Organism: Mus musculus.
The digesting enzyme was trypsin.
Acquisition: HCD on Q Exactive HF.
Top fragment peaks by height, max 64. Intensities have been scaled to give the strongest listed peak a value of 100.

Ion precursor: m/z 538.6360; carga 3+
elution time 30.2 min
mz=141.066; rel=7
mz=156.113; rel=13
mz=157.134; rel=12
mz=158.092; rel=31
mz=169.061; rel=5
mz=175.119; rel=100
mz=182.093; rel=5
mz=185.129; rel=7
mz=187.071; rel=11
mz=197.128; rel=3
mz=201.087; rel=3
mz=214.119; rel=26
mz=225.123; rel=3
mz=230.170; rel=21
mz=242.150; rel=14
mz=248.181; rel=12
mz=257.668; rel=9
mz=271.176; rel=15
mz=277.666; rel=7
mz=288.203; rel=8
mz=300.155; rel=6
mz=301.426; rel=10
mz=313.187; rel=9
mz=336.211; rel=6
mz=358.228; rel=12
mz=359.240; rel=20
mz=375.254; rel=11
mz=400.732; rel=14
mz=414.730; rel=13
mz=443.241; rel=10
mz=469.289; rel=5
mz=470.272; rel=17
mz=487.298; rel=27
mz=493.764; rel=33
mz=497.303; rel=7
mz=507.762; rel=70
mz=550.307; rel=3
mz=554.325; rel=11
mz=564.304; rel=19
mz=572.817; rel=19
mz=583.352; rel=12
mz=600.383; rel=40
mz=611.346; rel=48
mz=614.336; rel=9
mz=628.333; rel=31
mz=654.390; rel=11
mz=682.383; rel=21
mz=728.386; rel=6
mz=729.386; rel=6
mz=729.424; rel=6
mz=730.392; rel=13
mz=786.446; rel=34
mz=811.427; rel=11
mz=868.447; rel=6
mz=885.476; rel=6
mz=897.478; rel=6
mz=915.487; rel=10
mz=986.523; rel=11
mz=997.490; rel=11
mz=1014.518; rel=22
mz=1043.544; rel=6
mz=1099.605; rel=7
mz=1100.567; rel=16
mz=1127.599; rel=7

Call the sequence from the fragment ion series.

The precursor sits at m/z 538.6360 with charge 3+, so the neutral mass is 1612.886 Da.

The y-ion series, read from the C-terminus, with a start of 19.018 (water plus a proton):
y1 175.119: +156.101 = R
y2 288.203: +113.084 = L/I
y3 359.240: +71.037 = A
y4 487.298: +128.058 = Q
y5 600.383: +113.085 = L/I
y6 729.424: +129.041 = E
y7 786.446: +57.022 = G
y8 915.487: +129.041 = E
y9 986.523: +71.036 = A
y10 1043.544: +57.021 = G
y11 1100.567: +57.023 = G
MH+ - last y ion: 513.33 = possibly Q + R, after taking off the terminal +229.16

b ladder, starting at 1.007 for a proton, read from the N-terminus:
b1 358.228: +357.221 = Q with the terminal +229.16
b? 885.476: +527.248 = a gap that this step does not resolve
b? 1014.518: +129.042 = E
b? 1127.599: +113.081 = L/I

Across the two ladders, b 358.228 to the complement of y 1100.567: 156.11 = R

Matched peptide: (tmt)-QRGGAEGELQALR. Calculated mass: 1612.885 Da. The masses do not tell L from I, so that choice is not read from the ladders.

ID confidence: near certain, 99%
Annotation:
- AL-28 internal, 157.13
- y1-17, 158.09
- EG-18 internal, 169.06
- y1, 175.12
- AL internal, 185.13
- EG internal, 187.07
- AE internal, 201.09
- tag ion, 230.17
- LQ internal, 242.15
- b2(2+), 257.67
- y2-17, 271.18
- b3-17(2+), 277.67
- y2, 288.20
- GEL internal, 300.16
- LQA internal, 313.19
- b1, 358.23
- y3, 359.24
- b6(2+), 414.73
- b7(2+), 443.24
- y4-18, 469.29
- y4-17, 470.27
- y4, 487.30
- y9(2+), 493.76
- b2-17, 497.30
- b8(2+), 507.76
- b3-17, 554.33
- b9(2+), 564.30
- y5-17, 583.35
- y5, 600.38
- b4-17, 611.35
- b10(2+), 628.33
- b5-17, 682.38
- y6, 729.42
- y7, 786.45
- b6-17, 811.43
- b7-17, 868.45
- b7, 885.48
- y8-18, 897.48
- y8, 915.49
- y9, 986.52
- b8-17, 997.49
- b8, 1014.52
- y10, 1043.54
- a9, 1099.61
- y11, 1100.57
- b9, 1127.60